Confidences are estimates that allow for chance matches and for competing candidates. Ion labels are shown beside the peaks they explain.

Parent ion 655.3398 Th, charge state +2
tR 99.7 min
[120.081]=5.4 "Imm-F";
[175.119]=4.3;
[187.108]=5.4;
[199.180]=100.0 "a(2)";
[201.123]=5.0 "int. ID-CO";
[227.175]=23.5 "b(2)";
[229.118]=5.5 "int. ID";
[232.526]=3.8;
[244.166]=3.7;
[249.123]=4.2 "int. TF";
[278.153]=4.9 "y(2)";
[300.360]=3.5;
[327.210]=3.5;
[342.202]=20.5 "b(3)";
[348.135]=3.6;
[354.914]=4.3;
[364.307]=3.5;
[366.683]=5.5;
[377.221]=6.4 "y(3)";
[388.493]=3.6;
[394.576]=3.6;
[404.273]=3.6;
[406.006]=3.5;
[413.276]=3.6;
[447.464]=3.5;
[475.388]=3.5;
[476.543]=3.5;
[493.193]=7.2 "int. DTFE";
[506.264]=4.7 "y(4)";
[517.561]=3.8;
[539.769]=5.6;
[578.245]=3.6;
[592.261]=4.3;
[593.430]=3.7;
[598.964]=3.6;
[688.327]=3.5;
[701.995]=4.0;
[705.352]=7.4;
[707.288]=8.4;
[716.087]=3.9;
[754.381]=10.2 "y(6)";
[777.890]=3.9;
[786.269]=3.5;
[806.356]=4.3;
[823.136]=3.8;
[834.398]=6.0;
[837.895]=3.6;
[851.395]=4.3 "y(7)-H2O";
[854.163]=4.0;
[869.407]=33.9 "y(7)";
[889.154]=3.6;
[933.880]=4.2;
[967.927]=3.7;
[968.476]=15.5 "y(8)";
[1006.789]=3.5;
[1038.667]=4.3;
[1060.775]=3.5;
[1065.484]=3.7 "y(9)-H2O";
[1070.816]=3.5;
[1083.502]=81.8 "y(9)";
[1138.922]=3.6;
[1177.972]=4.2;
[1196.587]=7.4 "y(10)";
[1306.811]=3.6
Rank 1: LIDVDTFEVMK
Match probability: 99%
Alternatives: none found
Modified residues: none
Calculated monoisotopic mass: 1308.6635 Da
Cleavages seen: 8 of 10
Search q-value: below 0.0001
Protein match: Eukaryotic translation initiation factor 3 subunit I (CHLRE_03g194400v5, A8IWL4)
Order taken from the database: T6-F7, M10-K11

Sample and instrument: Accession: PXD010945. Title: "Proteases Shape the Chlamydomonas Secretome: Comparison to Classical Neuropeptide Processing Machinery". The sample is from Chlamydomonas reinhardtii. The sample: material: soluble secretome of mating gametes; extract: SDS-PAGE gel slice, tryptic digest. Proteins were digested with trypsin. Instrument: Orbitrap Fusion.